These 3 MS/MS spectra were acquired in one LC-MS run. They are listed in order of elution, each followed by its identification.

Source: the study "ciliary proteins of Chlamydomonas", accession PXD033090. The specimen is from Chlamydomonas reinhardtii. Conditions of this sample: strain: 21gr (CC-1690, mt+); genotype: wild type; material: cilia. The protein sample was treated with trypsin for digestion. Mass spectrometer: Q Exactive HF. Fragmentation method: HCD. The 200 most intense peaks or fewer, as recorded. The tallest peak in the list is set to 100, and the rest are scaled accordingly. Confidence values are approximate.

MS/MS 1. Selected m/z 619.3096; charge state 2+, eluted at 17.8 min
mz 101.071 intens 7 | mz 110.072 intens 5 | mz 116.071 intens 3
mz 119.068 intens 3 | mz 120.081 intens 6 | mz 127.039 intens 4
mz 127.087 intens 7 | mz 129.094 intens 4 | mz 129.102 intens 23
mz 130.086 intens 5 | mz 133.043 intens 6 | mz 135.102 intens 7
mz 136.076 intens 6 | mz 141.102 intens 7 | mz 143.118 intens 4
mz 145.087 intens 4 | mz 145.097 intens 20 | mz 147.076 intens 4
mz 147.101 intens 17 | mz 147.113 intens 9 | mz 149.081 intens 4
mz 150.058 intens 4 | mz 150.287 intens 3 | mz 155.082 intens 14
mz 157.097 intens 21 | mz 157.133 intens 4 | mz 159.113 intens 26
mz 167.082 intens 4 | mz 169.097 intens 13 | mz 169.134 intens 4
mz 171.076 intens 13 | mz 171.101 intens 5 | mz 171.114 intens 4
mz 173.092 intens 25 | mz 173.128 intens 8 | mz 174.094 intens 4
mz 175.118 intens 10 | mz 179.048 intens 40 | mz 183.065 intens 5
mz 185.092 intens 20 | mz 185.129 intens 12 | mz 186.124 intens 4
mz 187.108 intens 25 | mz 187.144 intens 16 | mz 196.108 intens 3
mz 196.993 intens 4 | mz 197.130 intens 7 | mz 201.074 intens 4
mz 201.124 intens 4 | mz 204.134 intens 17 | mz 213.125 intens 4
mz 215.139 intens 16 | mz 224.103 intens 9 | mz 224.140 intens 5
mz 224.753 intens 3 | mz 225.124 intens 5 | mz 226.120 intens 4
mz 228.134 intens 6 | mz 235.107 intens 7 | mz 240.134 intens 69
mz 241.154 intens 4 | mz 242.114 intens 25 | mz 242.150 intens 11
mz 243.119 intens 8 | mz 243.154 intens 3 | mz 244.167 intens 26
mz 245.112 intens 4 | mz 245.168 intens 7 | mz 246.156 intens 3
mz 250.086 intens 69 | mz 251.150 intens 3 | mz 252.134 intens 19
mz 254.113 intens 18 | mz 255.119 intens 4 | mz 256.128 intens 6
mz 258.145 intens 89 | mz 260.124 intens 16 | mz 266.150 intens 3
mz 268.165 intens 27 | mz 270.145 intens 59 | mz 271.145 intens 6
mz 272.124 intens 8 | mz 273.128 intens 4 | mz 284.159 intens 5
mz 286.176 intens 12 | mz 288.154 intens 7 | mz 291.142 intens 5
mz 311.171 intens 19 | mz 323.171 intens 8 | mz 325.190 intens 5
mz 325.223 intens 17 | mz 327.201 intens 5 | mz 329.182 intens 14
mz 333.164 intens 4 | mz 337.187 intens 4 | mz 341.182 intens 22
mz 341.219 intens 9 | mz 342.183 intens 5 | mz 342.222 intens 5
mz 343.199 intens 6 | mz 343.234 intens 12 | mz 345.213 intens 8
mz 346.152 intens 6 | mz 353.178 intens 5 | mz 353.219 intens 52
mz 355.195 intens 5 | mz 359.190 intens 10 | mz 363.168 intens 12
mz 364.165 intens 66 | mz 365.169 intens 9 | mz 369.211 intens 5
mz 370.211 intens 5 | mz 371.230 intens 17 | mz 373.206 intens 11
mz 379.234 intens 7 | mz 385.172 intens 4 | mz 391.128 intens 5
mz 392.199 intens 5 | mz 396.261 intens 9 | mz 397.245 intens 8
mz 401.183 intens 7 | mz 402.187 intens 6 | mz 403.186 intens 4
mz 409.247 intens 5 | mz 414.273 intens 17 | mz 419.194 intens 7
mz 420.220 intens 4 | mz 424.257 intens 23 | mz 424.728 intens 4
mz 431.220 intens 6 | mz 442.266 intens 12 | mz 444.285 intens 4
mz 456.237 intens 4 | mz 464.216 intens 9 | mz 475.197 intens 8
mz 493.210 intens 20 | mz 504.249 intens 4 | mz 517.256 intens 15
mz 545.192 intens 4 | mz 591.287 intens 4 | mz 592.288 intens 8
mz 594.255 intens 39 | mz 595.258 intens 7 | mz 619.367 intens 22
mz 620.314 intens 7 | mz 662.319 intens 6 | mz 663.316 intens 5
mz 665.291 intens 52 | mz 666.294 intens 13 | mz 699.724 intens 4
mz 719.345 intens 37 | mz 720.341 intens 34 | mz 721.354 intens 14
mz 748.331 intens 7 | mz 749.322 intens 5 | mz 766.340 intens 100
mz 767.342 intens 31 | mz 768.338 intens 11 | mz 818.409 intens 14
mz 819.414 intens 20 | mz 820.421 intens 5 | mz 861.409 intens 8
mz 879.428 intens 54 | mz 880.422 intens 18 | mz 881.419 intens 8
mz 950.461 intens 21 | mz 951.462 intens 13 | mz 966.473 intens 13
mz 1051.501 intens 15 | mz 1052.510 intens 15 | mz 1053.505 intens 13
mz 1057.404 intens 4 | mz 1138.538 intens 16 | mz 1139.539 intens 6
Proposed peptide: VSTALTATEC(+57.02)GK
Posterior probability: 99%
Peak labels: 766.34 (y7+), 364.17 (y3+), 270.15 (b3-H2O+), 879.43 (y8+), 665.29 (y6+), 594.26 (y5+), 767.34 (y7+ iso1), 268.17 (internal TAL-H2O), 159.11 (a2+), 187.11 (b2+), 242.11 (internal STA-H2O), 129.10 (y1-H2O+), 341.18 (b4-H2O+), 950.46 (y9+), 493.21 (y4+), 204.13 (y2+), 1138.54 (y11+), 260.12 (internal STA), 1052.51 (y10+ iso1), 517.26 (y10-H2O++), 1051.50 (y10+), 951.46 (y9+ iso1), 666.29 (y6+ iso1), 1053.51 (y10+ iso2), 169.10 (b2-H2O+), 286.18 (internal TAL), 373.21 (internal STAL), 768.34 (y7+ iso2), 359.19 (b4+), 365.17 (y3+ iso1), 147.11 (y1+), 475.20 (y4-H2O+), 861.41 (y8-H2O+), 243.12 (internal STA-H2O iso1), 595.26 (y5+ iso1), 288.15 (b3+), 748.33 (y7-H2O+), 1139.54 (y11+ iso1), 271.15 (b3-H2O+ iso1), 346.15 (y3-H2O+), 133.04 (C(cam) immonium), 391.13 (internal TEC(+57.02)), 130.09 (y1-NH3+), 342.18 (b4-H2O+ iso1), 186.12 (y2-H2O+)

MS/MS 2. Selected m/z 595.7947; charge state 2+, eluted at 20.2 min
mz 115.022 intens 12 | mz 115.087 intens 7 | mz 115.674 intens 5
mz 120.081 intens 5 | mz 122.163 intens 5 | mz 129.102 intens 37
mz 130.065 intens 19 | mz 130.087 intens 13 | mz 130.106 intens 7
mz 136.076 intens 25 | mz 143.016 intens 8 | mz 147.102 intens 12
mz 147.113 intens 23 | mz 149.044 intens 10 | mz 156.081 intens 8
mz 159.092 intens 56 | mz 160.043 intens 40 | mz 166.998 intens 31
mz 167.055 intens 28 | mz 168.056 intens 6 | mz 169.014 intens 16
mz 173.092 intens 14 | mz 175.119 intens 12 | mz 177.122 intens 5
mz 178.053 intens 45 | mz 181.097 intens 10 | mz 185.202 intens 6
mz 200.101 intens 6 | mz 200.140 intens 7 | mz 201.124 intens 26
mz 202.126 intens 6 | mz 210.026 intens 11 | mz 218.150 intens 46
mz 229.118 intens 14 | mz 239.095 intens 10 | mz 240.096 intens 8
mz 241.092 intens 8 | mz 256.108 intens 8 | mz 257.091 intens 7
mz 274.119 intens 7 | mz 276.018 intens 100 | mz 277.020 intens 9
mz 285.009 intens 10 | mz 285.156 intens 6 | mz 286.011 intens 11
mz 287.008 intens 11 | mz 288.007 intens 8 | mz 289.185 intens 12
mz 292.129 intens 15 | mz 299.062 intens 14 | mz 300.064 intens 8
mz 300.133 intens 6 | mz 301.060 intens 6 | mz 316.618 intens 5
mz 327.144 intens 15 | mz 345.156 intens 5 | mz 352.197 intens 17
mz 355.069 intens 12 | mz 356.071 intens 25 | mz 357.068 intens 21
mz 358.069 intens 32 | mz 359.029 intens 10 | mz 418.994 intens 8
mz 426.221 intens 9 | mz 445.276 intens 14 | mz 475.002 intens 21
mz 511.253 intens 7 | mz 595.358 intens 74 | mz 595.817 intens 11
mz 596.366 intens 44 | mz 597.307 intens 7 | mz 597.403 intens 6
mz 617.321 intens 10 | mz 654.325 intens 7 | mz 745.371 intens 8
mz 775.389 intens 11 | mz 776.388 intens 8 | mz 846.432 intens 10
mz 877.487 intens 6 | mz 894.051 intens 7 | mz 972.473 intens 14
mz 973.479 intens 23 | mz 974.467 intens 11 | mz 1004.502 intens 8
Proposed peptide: WSAAGTGN(+0.98)GVAAK
Posterior probability: 98%
Peak labels: 159.09 (W immonium), 218.15 (y2+), 129.10 (y1-H2O+), 201.12 (y2-NH3+), 147.11 (y1+), 327.14 (b3-H2O+), 445.28 (y5+), 130.09 (y1-NH3+), 289.19 (y3+), 775.39 (y9+), 846.43 (y10+), 617.32 (y7+), 256.11 (b2-H2O+), 1004.50 (y12+), 776.39 (y9+ iso1), 274.12 (b2+), 200.14 (y2-H2O+), 130.11 (y1-H2O+ iso1), 200.10 (internal AAG), 202.13 (y2-NH3+ iso1), 345.16 (b3+)

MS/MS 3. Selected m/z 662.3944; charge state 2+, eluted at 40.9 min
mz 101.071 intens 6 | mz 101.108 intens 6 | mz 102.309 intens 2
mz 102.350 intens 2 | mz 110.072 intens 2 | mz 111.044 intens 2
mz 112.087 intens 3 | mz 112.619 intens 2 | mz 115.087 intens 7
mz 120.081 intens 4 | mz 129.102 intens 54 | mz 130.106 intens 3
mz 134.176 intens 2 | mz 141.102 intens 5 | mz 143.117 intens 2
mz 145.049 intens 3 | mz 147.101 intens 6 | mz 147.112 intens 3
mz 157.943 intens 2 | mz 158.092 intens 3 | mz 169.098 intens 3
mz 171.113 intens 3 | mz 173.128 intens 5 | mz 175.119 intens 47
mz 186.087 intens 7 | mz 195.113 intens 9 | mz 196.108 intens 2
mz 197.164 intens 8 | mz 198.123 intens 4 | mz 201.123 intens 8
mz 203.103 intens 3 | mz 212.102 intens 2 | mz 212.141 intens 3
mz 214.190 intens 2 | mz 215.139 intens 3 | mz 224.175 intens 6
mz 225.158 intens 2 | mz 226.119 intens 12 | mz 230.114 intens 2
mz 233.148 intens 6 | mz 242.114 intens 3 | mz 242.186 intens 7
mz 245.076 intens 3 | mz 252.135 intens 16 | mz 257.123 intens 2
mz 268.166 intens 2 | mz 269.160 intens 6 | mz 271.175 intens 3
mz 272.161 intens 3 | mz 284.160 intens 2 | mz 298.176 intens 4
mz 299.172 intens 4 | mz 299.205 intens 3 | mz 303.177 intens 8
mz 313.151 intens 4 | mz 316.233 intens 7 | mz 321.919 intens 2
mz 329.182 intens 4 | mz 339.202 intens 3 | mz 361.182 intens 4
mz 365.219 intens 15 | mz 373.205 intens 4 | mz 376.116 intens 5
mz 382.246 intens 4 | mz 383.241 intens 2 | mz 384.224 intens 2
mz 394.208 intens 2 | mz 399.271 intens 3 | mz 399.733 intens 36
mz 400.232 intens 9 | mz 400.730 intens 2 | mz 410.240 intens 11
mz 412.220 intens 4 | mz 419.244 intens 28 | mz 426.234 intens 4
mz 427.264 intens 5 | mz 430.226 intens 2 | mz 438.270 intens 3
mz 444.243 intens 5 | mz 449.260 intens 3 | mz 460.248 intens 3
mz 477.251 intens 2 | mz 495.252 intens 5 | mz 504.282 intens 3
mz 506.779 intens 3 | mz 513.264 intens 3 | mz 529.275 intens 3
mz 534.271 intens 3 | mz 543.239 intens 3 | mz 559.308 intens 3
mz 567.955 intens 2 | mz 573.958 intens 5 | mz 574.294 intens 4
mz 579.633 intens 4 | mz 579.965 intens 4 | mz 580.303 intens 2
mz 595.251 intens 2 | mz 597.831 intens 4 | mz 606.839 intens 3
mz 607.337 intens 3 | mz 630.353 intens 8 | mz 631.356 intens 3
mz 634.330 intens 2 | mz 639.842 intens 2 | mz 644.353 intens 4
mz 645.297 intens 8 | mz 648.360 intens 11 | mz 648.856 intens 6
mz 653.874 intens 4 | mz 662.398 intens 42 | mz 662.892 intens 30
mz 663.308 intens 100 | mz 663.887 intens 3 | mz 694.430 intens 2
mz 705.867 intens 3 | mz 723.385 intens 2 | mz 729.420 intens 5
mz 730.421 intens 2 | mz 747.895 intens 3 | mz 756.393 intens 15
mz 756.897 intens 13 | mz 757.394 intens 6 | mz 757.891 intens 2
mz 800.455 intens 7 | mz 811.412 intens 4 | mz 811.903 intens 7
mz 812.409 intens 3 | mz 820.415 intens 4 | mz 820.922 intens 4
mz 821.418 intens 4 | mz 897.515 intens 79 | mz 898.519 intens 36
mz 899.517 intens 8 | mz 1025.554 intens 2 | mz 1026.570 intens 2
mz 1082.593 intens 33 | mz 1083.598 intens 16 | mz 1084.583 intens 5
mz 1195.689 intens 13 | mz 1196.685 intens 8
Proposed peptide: KLGQPAVAVVADR
Posterior probability: 99%
Peak labels: 897.52 (y9+), 175.12 (y1+), 898.52 (y9+ iso1), 1082.59 (y11+), 1083.60 (y11+ iso1), 365.22 (y7++), 1195.69 (y12+), 410.24 (b4-NH3+), 1196.69 (y12+ iso1), 630.35 (y6+), 899.52 (y9+ iso2), 800.46 (y8+), 242.19 (b2+), 101.07 (Q immonium), 101.11 (a1+), 224.18 (b2-H2O+), 427.26 (b4+), 729.42 (y7+), 299.17 (internal LGQ), 361.18 (y3+), 653.87 (precursor-NH3++), 298.18 (b6++), 449.26 (y9++), 559.31 (y5+), 438.27 (internal PAVAV), 460.25 (y4+), 631.36 (y6+ iso1), 158.09 (y1-NH3+), 299.21 (b3+), 112.09 (R-NH3 immonium), 339.20 (b7-NH3++), 399.27 (a4+), 504.28 (y10-H2O++), 225.16 (b2-NH3+), 730.42 (y7+ iso1), 694.43 (b7+), 214.19 (a2+), 1025.55 (y10+), 268.17 (internal PAV)